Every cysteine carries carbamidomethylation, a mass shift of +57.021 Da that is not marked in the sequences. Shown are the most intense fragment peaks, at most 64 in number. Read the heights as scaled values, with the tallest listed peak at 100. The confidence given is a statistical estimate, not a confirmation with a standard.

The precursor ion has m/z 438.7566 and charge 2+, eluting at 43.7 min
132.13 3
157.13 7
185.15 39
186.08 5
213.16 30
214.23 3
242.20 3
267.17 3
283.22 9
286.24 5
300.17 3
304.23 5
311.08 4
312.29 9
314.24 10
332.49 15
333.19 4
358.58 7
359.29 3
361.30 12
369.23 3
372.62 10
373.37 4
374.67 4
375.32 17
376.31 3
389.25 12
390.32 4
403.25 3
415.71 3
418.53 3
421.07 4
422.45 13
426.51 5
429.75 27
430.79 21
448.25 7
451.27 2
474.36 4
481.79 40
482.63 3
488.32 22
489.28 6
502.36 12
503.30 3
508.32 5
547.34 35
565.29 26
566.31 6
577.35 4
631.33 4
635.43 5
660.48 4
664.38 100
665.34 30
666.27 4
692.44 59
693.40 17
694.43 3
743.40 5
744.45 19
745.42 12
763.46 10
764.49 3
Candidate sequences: {"LAGFIAER": "fairly confident, 95%"}
PTMs: none
Formula: C40H65N11O11
Calculated monoisotopic mass: 875.4865 Da
Cleavages seen: 6 of 7
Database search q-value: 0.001
Residues whose order the peaks leave open: E7-R8
What each peak is:
692.44: y6
185.15: b2
429.75: p-H2O(2+)
488.32: y4
375.32: y3
693.40: y6+i
389.25: b4
361.30: a4
502.36: b5
763.46: y7
489.28: y4+i
304.23: y2
286.24: y2-H2O
635.43: y5
474.36: a5
390.32: b4+i
376.31: y3+i
242.20: b3
503.30: b5+i
764.49: y7+i

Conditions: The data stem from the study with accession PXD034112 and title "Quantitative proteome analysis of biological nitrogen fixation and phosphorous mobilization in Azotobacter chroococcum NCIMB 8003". Conditions of this sample: organism: Azotobacter chroococcum; strain: NCIMB 8003; material: cells. The proteins had been digested by trypsin. Instrument used: Orbitrap Fusion. Fragmentation used: CID. Fragment tolerance: 0.5 m/z.